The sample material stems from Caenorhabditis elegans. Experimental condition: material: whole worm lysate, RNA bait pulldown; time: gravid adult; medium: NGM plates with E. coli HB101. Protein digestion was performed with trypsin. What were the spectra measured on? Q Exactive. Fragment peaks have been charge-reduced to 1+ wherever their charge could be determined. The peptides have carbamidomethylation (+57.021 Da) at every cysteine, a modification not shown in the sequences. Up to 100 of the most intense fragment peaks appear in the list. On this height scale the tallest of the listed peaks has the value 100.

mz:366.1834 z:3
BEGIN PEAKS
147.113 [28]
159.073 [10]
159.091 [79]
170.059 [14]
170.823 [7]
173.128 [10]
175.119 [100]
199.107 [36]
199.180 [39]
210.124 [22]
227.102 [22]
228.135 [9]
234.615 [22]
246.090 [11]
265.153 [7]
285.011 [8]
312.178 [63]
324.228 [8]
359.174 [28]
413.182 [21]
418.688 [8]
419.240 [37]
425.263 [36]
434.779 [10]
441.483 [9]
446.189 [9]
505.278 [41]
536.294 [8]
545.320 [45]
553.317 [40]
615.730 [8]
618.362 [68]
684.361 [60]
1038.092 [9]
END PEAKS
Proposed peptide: PEWMQIHR
Chance of being right: 99%
Modifications: none | Chemical formula: C49H73N15O12S | Calculated mass: 1095.5284 Da | Explained intensity: 51% | Bonds covered: 6 of 7 | Neutral mass: 1095.528 Da | Stretches of unproven order: P1-E2
Interpreted peaks:
Imm-W	159.091
y1	175.119
a2	199.107
b2	227.102
y2	312.178
b3	413.182
y3	425.263
int. WMQ	446.189
y4-NH3	536.294
y4	553.317
y5	684.361